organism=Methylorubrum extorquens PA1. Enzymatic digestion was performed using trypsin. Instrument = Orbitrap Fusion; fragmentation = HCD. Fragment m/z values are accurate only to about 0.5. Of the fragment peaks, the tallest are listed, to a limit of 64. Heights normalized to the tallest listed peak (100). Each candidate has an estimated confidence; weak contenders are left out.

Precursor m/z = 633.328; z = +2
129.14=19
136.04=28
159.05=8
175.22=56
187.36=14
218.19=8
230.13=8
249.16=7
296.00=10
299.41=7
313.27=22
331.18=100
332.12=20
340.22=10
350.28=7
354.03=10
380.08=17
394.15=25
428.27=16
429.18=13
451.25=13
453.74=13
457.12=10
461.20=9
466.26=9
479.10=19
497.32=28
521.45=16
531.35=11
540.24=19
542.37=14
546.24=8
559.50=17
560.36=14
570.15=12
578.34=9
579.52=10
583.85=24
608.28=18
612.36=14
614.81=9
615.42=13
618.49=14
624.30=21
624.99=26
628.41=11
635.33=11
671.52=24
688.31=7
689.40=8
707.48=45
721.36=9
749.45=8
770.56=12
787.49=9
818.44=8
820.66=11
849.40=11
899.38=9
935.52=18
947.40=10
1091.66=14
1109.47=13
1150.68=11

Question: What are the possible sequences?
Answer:
* VSYEVEIDRR 99%

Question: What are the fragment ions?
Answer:
* 331.18 = y2
* 175.22 = y1
* 707.48 = b6
* 136.04 = immonium Y
* 583.85 = y9++
* 313.27 = y2-H2O
* 624.30 = precursor-H2O++
* 479.10 = b4
* 935.52 = b8
* 559.50 = y4
* 428.27 = y3-H2O
* 1091.66 = b9
* 542.37 = y4-NH3
* 187.36 = b2
* 451.25 = a4
* 770.56 = y6-NH3
* 820.66 = b7
* 461.20 = b4-H2O
* 787.49 = y6
* 578.34 = b5
* 546.24 = b9++
* 159.05 = a2
* 689.40 = b6-H2O
* 688.31 = y5
* 350.28 = b3

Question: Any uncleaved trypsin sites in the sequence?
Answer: 1 skipped, after R9.

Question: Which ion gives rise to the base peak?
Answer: m/z 331.18 is y2: the last 2 residues (RR), charge 1+.

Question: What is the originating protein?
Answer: Putative cold shock protein y4cH (TK0001_5953, A0A2N9AYW2), residues 48 to 57.